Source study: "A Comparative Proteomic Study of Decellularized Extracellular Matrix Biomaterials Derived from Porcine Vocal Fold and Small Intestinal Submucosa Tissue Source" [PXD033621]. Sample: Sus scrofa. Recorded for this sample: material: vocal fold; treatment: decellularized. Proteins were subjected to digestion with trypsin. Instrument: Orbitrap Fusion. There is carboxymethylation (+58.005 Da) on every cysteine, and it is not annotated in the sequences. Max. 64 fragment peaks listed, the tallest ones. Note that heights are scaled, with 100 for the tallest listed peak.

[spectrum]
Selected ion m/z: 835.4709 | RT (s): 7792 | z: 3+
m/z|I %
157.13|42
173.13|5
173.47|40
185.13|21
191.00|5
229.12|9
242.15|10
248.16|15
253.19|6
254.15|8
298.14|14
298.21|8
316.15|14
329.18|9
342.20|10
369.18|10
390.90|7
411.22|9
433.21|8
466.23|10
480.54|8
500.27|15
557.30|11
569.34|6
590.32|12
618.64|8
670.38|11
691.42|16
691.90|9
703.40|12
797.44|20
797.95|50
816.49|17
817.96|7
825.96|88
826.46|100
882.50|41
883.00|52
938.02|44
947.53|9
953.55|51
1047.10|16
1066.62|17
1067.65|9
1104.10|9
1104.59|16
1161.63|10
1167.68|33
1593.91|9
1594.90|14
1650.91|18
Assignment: ALLDSLQLGPDTLTIHLINEVTK
Assignment confidence: 0.99
Modified residues: none
Molecular formula: C112H190N28O36
Monoisotopic mass: 2503.3898 Da
Mass error: +0.4 ppm
Bond coverage: 14 of 22
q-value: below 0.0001
Measured neutral mass: 2503.391 Da
Annotated peaks: a2 at 157.13, b2 at 185.13, internal LD at 229.12, internal LQ at 242.15, y2 at 248.16, internal LDS-H2O at 298.14, b3 at 298.21, internal LDS at 316.15, internal SLQ at 329.18, internal LLD at 342.20, b5 at 500.27, y5 at 590.32, y12 2+ at 691.42, y6 at 703.40, y14 2+ at 797.44, y7 at 816.49, y15 2+ at 825.96, y15 2+ iso1 at 826.46, y16 2+ at 882.50, y16 2+ iso1 at 883.00, y17-NH3 2+ at 938.02, y8 at 953.55, y9 at 1066.62, y20 2+ at 1104.10, y20 2+ iso1 at 1104.59, y10 at 1167.68, y14 at 1593.91, y14 iso1 at 1594.90, y15 at 1650.91